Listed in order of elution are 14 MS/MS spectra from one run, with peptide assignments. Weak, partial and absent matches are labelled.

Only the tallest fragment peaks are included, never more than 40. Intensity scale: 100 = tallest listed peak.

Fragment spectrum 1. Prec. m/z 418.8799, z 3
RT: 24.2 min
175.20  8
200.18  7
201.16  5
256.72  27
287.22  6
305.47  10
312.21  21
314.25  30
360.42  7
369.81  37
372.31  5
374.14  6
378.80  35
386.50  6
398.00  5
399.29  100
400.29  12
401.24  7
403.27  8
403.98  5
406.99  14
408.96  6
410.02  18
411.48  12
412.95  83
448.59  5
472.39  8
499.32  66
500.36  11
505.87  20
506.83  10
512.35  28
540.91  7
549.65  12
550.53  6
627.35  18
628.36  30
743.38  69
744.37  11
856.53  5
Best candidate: [TMT6plex]-RLEEEGDR, carrying a sodium ion in place of a proton (+21.982 Da) at an undetermined site (90%)
Peak labels: 175.20 is y(1), 312.21 is y(2), 314.25 is y(5)^2+, 369.81 is y(6)-H2O^2+, 378.80 is y(6)^2+, 412.95 is parent-H2O^3+, 472.39 is b(6)^2+, 499.32 is b(2), 500.36 is b(2) M+1, 540.91 is b(7)^2+, 627.35 is y(5), 628.36 is b(3)

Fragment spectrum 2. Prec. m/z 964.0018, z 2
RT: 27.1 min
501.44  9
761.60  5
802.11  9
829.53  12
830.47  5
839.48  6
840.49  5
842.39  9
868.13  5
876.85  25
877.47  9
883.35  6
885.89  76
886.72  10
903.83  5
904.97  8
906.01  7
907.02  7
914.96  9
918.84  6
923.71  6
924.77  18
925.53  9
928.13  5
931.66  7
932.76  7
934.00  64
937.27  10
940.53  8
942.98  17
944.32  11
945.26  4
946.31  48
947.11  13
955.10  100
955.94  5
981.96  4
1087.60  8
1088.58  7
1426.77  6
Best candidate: [TMT6plex]-RDQAEEEPNRIPSR via the M+1 peak (45%)
Peak labels: 501.44 is b(2), 829.53 is b(5), 830.47 is b(5) M+1, 839.48 is y(7), 876.85 is b(13)^2+, 940.53 is b(6)-H2O, 1087.60 is b(7), 1088.58 is b(7) M+1, 1426.77 is a(10)

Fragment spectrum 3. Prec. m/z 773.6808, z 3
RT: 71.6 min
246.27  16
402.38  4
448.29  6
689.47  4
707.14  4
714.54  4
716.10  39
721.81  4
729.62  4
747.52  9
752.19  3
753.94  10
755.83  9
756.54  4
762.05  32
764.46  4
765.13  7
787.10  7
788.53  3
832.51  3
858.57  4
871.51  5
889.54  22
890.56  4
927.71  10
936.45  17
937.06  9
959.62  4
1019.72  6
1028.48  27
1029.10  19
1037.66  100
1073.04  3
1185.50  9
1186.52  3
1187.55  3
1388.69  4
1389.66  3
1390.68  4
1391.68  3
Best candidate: [TMT6plex]-GDRSEDFGVNEDLADSDAR with a sodium ion in place of a proton (+21.982 Da); the site is not settled (40%)
Peak labels: 246.27 is y(2), 402.38 is b(2), 448.29 is y(4), 716.10 is y(13)^2+, 747.52 is y(7), 756.54 is b(5)-H2O, 764.46 is y(14)-H2O^2+, 787.10 is b(12)^2+, 871.51 is b(6)-H2O, 889.54 is b(6), 890.56 is b(6) M+1, 927.71 is b(15)-H2O^2+, 936.45 is b(15)^2+, 959.62 is y(17)^2+, 1028.48 is b(17)-H2O^2+, 1037.66 is b(17)^2+, 1073.04 is b(18)^2+

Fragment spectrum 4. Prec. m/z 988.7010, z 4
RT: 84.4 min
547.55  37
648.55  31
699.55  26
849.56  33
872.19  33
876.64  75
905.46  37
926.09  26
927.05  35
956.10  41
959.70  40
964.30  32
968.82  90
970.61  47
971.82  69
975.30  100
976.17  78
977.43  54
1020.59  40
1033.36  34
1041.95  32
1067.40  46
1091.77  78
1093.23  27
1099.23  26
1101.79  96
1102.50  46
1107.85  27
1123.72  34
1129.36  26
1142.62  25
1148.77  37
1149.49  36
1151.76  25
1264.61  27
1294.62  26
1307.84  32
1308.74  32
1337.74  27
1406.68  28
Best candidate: [TMT6plex]-GGTMTDLDEQEDESMETTGK[TMT6plex]DEDENSTGNK[TMT6plex] via the M+1 peak (99%)
Calculated monoisotopic mass: 3949.7773 Da; Backbone bonds with an ion: 12 of 29; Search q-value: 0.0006; Residues whose order the peaks leave open: G1-L7, Q10-E11, D12-S14, E16-T18, D21-E24, N25-S26, G28-K30
Peak labels: 547.55 is y(3), 648.55 is y(4), 849.56 is y(6), 876.64 is y(12)^2+, 905.46 is b(7), 926.09 is b(15)-H2O^2+, 1020.59 is b(8), 1041.95 is y(15)^2+, 1091.77 is b(18)-H2O^2+, 1107.85 is y(16)^2+, 1129.36 is b(19)^2+, 1149.49 is b(9), 1307.84 is b(20)^2+, 1337.74 is y(10) or y(20)^2+, 1406.68 is b(11)

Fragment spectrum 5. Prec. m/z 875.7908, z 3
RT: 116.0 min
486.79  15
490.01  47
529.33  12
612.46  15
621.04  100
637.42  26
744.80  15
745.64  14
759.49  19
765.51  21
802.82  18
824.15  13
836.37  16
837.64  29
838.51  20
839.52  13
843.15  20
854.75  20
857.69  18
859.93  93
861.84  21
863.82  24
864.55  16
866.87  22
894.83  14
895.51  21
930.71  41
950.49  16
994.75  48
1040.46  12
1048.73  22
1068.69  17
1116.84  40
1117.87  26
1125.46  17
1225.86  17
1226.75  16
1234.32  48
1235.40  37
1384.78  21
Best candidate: [TMT6plex]-FEK[TMT6plex]DFDFESANAQFNK[TMT6plex] via the M+1 peak (99%)
Calculated monoisotopic mass: 2623.3527 Da; Backbone bonds with an ion: 6 of 15; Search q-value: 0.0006; Residues whose order the peaks leave open: F1-D4, F5-D6, F7-S9, N11-A12, F14-K16
Peak labels: 490.01 is b(4)^2+, 621.04 is b(6)^2+, 637.42 is y(3), 765.51 is y(4), 802.82 is b(9)^2+, 824.15 is y(12)^2+, 930.71 is b(12)^2+, 950.49 is y(6), 994.75 is b(13)^2+, 1384.78 is y(10)

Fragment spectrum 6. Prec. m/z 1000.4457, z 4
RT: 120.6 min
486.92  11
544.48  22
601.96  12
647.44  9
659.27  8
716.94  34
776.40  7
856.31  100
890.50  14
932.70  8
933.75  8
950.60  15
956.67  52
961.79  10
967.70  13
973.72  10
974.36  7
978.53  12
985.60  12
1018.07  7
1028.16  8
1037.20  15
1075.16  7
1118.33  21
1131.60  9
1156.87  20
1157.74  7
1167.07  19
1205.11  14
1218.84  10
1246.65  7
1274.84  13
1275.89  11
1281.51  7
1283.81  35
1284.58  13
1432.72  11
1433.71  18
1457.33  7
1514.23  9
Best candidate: [TMT6plex]-DGEGRIDDDDDERENFEITDWDLQNEFNPNR via the M+1 peak (98%)
Calculated monoisotopic mass: 3996.7473 Da; Backbone bonds with an ion: 11 of 30; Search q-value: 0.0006; Residues whose order the peaks leave open: D1-E3, G4-D7, D11-W21, L23-Q24, F27-N28, P29-R31
Peak labels: 486.92 is b(7)^2+, 544.48 is b(8)^2+, 601.96 is b(9)^2+, 647.44 is y(5), 659.27 is b(10)^2+, 716.94 is b(11)^2+ or y(11)^2+, 776.40 is y(6), 856.31 is y(20)^3+ or b(20)^3+, 890.50 is y(7), 956.67 is b(22)^3+, 1037.20 is b(24)^3+, 1075.16 is b(25)^3+, 1131.60 is y(9), 1156.87 is y(28)^3+, 1205.11 is b(28)^3+, 1218.84 is y(30)^3+ or y(19)^2+, 1246.65 is y(10), 1274.84 is b(20)-H2O^2+ or y(20)-H2O^2+, 1283.81 is y(20)^2+ or b(20)^2+, 1432.72 is y(11) or b(11)

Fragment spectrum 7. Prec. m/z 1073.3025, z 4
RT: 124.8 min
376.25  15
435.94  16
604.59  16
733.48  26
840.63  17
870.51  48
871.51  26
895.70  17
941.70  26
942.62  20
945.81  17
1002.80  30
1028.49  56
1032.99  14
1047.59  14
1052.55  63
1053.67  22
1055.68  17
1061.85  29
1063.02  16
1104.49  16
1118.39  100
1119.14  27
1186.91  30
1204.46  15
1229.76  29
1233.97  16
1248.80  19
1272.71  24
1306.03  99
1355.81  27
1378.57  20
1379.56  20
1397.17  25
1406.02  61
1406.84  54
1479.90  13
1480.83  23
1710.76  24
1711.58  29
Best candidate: [TMT6plex]-SWVNQMESQ[Deamidated]TGEASK[TMT6plex]LPYDVTPEQALAHEEVK[TMT6plex] (40%); [TMT6plex]-SWVN[Deamidated]QMESQTGEASK[TMT6plex]LPYDVTPEQALAHEEVK[TMT6plex] (20%); [TMT6plex]-SWVNQ[Deamidated]MESQTGEASK[TMT6plex]LPYDVTPEQALAHEEVK[TMT6plex] (10%); [TMT6plex]-SWVNQMESQTGEASK[TMT6plex]LPYDVTPEQALAHEEVK[TMT6plex] via the M+1 peak (5%)
Peak labels (top candidate): 376.25 is y(1), 435.94 is y(5)^2+, 604.59 is y(3), 733.48 is y(4), 840.63 is y(13)^2+, 870.51 is y(5), 871.51 is y(5) M+1, 941.70 is y(6), 942.62 is y(6) M+1, 1028.49 is y(16)^2+, 1104.49 is b(7), 1118.39 is b(16)^2+, 1229.76 is b(29)^3+, 1248.80 is b(18)^2+, 1272.71 is b(30)^3+, 1306.03 is b(31)^3+ or b(19)^2+, 1355.81 is b(20)^2+, 1397.17 is b(21)-H2O^2+, 1406.02 is b(21)^2+, 1479.90 is y(11), 1710.76 is b(27)^2+

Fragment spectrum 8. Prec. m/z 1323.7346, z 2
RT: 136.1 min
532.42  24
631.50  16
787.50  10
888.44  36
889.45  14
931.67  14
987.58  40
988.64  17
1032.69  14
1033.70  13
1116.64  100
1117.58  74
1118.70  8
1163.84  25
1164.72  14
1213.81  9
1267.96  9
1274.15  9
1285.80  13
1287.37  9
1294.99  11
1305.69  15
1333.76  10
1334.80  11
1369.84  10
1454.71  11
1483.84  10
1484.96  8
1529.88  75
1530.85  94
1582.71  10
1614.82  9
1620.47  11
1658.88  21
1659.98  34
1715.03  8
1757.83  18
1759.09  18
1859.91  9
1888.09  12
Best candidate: [TMT6plex]-VIMGEEVEPVGLMTGSGVVGVK[TMT6plex] via the M+1 peak (99%)
Calculated monoisotopic mass: 2644.4585 Da; Backbone bonds with an ion: 12 of 21; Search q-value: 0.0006; Residues whose order the peaks leave open: V1-E6, G15-S16, G17-V18, G20-K22
Peak labels: 532.42 is y(3), 631.50 is y(4), 787.50 is y(6), 888.44 is b(6), 889.45 is b(6) M+1, 931.67 is y(8), 987.58 is b(7), 988.64 is b(7) M+1, 1032.69 is y(9), 1116.64 is b(8), 1117.58 is b(8) M+1, 1163.84 is y(10), 1164.72 is y(10) M+1, 1213.81 is b(9), 1333.76 is y(12), 1369.84 is b(11), 1529.88 is y(14), 1658.88 is y(15), 1715.03 is b(14)

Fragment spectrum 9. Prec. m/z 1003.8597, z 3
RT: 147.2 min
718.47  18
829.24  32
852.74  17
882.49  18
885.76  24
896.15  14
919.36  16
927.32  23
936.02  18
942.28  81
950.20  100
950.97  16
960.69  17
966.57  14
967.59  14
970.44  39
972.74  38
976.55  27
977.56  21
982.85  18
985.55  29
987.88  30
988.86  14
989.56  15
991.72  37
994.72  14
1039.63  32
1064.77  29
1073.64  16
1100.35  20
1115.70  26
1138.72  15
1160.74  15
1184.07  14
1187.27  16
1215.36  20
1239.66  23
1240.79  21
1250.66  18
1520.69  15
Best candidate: [TMT6plex]-FESIPDMLELDHLTVSGDVTFGK[TMT6plex] via the M+1 peak (35%); [TMT6plex]-FQTSLVLRNTTGC[Carbamidomethyl]LRNLSSAGEEAR (15%)
Peak labels (top candidate): 829.24 is b(12)^2+, 885.76 is b(13)^2+, 936.02 is b(14)^2+, 976.55 is b(15)-H2O^2+, 985.55 is b(15)^2+, 1039.63 is y(8), 1138.72 is y(9), 1215.36 is b(20)^2+, 1239.66 is y(10), 1240.79 is y(10) M+1

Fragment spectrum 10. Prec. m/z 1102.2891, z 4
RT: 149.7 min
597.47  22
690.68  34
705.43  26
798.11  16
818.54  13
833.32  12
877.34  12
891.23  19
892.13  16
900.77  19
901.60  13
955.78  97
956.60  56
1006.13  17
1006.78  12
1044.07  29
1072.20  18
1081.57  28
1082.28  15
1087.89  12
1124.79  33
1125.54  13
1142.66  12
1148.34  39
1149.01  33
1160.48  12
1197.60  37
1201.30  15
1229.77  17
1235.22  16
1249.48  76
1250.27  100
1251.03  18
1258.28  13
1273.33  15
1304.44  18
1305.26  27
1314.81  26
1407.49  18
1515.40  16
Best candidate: [TMT6plex]-WK[TMT6plex]GFTDADNTWEPEENLDC[Carbamidomethyl]PELIEAFLNSQK[TMT6plex] plus a sodium ion in place of a proton (+21.982 Da), site not determined (40%)
Peak labels: 597.47 is b(6)^2+, 690.68 is b(8)^2+, 705.43 is y(4), 798.11 is b(10)^2+, 818.54 is y(5), 891.23 is b(11)^2+, 900.77 is y(13)^2+, 955.78 is b(12)^2+, 1249.48 is y(19)^2+, 1304.44 is b(18)^2+

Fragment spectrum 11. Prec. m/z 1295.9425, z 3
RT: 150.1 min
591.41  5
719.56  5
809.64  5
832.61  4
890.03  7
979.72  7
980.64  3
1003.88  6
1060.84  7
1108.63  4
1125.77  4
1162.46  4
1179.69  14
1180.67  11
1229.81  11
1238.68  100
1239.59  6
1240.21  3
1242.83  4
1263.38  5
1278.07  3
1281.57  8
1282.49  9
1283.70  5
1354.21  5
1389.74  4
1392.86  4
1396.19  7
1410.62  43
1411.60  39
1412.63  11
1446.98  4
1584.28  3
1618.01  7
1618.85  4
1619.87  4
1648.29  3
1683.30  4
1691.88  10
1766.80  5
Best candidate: [TMT6plex]-GFSDEDNTWEPEEN[Deamidated]LDC[Carbamidomethyl]PDLIAEFLQSQK[TMT6plex] (50%)
Peak labels: 591.41 is y(3), 719.56 is y(4), 809.64 is y(12)^2+, 832.61 is y(5), 979.72 is y(6), 980.64 is y(6) M+1, 1108.63 is y(7), 1125.77 is y(17)^2+, 1179.69 is y(8), 1180.67 is y(8) M+1, 1229.81 is y(19)-H2O^2+, 1238.68 is y(19)^2+, 1281.57 is b(9), 1354.21 is b(21)^2+, 1389.74 is b(22)^2+, 1396.19 is y(21)^2+, 1410.62 is b(10), 1411.60 is b(10) M+1, 1446.98 is y(22)^2+, 1584.28 is b(25)^2+, 1618.01 is y(12), 1618.85 is y(12) M+1, 1648.29 is b(26)^2+, 1691.88 is b(27)^2+

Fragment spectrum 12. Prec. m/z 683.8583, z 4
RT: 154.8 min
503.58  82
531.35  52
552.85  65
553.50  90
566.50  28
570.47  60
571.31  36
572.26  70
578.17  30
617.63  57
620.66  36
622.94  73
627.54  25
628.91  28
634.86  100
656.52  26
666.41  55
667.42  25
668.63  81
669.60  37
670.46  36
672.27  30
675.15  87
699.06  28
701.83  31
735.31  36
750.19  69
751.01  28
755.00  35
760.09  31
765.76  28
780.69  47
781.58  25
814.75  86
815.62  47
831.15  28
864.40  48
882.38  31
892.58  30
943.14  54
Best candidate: [TMT6plex]-FATLTELVEYYTQQQGVLQDR via the M+1 peak (90%)
Calculated monoisotopic mass: 2730.4068 Da; Backbone bonds with an ion: 7 of 20; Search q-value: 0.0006; Residues whose order the peaks leave open: F1-E6, L7-V8, Q13-V17, L18-R21
Peak labels: 531.35 is y(4), 668.63 is y(11)^2+, 699.06 is b(10)^2+, 750.19 is y(12)^2+, 780.69 is b(11)^2+, 814.75 is y(13)^2+, 831.15 is b(12)^2+, 892.58 is b(6)

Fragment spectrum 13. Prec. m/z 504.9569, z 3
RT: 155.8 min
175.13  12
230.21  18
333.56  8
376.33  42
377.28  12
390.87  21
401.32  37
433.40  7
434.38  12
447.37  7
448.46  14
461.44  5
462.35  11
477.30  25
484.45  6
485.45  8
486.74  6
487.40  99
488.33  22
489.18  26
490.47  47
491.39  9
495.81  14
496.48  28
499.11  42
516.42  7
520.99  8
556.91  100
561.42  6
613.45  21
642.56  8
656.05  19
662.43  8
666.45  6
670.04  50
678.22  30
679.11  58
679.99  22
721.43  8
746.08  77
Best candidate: [TMT6plex]-AFLTLAEDILR with a sodium ion in place of a proton (+21.982 Da); the site is not settled (40%)
Peak labels: 175.13 is y(1), 401.32 is y(3), 448.46 is b(2), 490.47 is b(7)-H2O^2+, 516.42 is y(4), 556.91 is b(8)^2+, 561.42 is b(3), 613.45 is b(9)^2+, 662.43 is b(4), 670.04 is b(10)^2+

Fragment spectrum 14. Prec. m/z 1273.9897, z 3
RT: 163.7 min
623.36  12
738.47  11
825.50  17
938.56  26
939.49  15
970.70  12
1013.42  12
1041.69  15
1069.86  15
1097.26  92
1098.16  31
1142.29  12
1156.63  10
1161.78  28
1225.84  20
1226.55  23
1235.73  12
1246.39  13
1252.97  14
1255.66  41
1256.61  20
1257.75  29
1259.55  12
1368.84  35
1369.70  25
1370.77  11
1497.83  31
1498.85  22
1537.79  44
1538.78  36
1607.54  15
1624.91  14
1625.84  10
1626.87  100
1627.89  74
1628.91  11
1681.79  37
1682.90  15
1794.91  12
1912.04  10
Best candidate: [TMT6plex]-AASLVEGLADVLEEPGMLLGSPAGSSSILSDGVYER via the M+1 peak (99%)
Calculated monoisotopic mass: 3817.9498 Da; Backbone bonds with an ion: 16 of 35; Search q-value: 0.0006; Residues whose order the peaks leave open: A1-L8, P15-M17, P22-I28, G32-R36
Peak labels: 623.36 is y(5), 738.47 is y(6), 825.50 is y(7), 938.56 is y(8), 939.49 is y(8) M+1, 970.70 is b(8), 1013.42 is b(18)^2+, 1041.69 is b(9), 1069.86 is b(19)^2+, 1097.26 is y(22)^2+, 1156.63 is b(10), 1161.78 is y(23)^2+, 1225.84 is b(23)^2+ or y(11), 1226.55 is y(24)^2+, 1255.66 is b(11), 1256.61 is b(11) M+1, 1368.84 is b(12), 1497.83 is b(13) or b(29)^2+, 1537.79 is y(15), 1538.78 is y(15) M+1, 1624.91 is y(16), 1625.84 is y(16) M+1, 1626.87 is b(14), 1627.89 is b(14) M+1, 1681.79 is y(17), 1682.90 is y(17) M+1, 1794.91 is y(18), 1912.04 is b(17)

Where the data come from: Biological source: Homo sapiens. The proteins were cleaved with trypsin. Instrument: Orbitrap Fusion Lumos, CID. Low-resolution MS/MS; allow 0.5 m/z on fragment masses.